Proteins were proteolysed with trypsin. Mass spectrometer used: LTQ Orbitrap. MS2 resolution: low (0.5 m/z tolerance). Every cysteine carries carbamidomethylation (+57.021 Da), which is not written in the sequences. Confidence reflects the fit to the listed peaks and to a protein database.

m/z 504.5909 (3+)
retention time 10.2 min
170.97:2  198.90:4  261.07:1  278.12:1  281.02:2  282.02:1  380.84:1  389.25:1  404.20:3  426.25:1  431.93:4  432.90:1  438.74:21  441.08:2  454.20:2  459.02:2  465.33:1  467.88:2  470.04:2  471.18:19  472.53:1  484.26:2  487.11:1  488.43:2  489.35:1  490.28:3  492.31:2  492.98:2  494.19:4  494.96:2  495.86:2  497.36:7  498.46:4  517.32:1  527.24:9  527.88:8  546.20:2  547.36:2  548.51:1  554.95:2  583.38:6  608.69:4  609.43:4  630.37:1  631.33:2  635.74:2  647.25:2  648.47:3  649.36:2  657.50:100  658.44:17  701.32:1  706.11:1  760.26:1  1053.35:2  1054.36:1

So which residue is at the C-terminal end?
Arginine, symbol R.

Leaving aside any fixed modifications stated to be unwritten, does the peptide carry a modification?
No, there is none to report.

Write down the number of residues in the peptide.
14 amino acid residues.

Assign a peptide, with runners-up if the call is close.
  TPPYPSTHNLGTAR [very high, 99%]

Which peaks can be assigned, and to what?
* 170.97 = a2
* 198.90 = b2
* 404.20 = y4
* 438.74 = y12(3+)
* 471.18 = y13(3+)
* 527.24 = y10(2+)
* 554.95 = b10(2+)
* 583.38 = b11(2+)
* 608.69 = y11(2+)
* 631.33 = y6
* 648.47 = y12-H2O(2+)
* 657.50 = y12(2+)

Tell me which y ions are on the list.
y4, y6, y10, y11, y12 and y13.

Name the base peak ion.
Peak at m/z 657.50, assigned y12(2+): the last 12 residues (PYPSTHNLGTAR), charge 2+.

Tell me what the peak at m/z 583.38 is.
m/z: 583.38 | Ion: b11(2+) | Description: the first 11 residues (TPPYPSTHNLG), charge 2+

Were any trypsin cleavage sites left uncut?
Count: 0.